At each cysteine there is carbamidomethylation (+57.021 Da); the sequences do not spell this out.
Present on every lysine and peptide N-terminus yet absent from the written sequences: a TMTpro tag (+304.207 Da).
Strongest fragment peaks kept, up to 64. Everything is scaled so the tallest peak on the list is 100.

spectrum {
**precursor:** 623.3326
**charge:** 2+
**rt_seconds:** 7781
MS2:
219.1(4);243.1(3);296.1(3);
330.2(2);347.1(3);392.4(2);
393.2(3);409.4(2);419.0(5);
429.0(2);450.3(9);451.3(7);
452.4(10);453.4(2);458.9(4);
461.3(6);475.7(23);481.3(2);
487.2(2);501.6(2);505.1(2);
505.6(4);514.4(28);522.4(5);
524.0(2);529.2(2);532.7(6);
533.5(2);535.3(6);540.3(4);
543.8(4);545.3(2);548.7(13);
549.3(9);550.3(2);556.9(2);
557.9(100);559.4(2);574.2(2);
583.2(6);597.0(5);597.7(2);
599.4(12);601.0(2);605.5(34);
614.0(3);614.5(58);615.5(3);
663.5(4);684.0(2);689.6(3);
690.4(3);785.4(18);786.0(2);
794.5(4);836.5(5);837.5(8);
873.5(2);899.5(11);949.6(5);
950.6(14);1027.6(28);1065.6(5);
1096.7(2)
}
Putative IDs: {"FFWNQSL": "very strong"}
Modified residues: only the fixed ones
Elemental formula: C55[13C]7H85N11[15N]2O14
Share of listed intensity explained: 29%
Bond coverage: 5 of 6
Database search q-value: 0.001
Fragment annotation: 219.1 (y2) | 330.2 (y3-NH3) | 452.4 (b1) | 453.4 (b1+i) | 461.3 (y4) | 599.4 (b2) | 614.5 (precursor-H2O²⁺) | 785.4 (b3) | 794.5 (y6) | 899.5 (b4) | 1027.6 (b5)

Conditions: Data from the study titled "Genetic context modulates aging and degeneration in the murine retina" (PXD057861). The sample under study is from Mus musculus. Recorded for this sample: material: retina; mixed conditions: nine mouse strains at 4, 12 and 18 months, both sexes, plus pooled carrier channel. The digestion used trypsin. MS/MS on Orbitrap Eclipse, fragmentation by CID. MS2 resolution: low (0.5 m/z tolerance).